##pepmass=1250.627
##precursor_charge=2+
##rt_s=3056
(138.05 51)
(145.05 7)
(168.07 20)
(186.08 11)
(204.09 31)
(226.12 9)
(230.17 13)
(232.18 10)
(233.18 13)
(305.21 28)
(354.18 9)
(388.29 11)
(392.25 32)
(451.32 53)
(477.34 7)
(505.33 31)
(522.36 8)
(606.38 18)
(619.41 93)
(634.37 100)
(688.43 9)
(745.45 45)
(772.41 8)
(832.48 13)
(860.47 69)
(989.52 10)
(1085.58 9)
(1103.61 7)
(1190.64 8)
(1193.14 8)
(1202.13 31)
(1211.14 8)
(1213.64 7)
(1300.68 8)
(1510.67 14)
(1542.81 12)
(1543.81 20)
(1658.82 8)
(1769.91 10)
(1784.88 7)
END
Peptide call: (tmtpro)-SLEPEPQQSLEDGS(ph)PAK(tmtpro) (prob. 99%)
Modifications: a TMTpro tag on the N-terminus, phosphorylation on S14 and a TMTpro tag on K17 | Molecular formula: C92[13C]14H173N22[15N]4O40P | Calculated monoisotopic mass: 2499.2391 Da | Share of listed intensity explained: 68% | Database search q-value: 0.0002 | Source protein: Protein HID1 (HID1, Q8IV36) | Protein positions: 640-656 | Observed mass: 2499.239 Da | Order taken from the database: P4-E5, P6-Q7, L10-E11, D12-S14
Fragment ions: PQ internal 226.12, whole tag 305.21, PQQ internal 354.18, b1 392.25, y1 451.32, a2 477.34, b2 505.33, y2 522.36, a3 606.38, y3 619.41, b3 634.37, y4-H3PO4 688.43, y5-H3PO4 745.45, a5 832.48, b5 860.47, y7-H3PO4 989.52, b7 1085.58, b8 1213.64, b9 1300.68, b11 1542.81, b11 isotope 1543.81

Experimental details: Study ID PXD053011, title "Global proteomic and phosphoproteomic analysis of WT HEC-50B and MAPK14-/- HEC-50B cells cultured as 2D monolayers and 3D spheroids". Source organism: Homo sapiens. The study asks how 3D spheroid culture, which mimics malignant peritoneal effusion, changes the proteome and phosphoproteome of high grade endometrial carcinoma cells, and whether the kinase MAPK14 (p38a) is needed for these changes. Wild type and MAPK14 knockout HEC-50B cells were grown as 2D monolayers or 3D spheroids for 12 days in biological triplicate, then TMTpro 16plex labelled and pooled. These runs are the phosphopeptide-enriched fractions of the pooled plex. Experimental condition: strain: HEC-50B; material: cells; time: 12 days culture; extract: phosphopeptides (Fe-NTA enrichment); mixed conditions: wild type and MAPK14 knockout, 2D monolayer and 3D spheroid; fraction: 1. Proteins were subjected to digestion with trypsin. These are HCD spectra acquired on Orbitrap Exploris 480.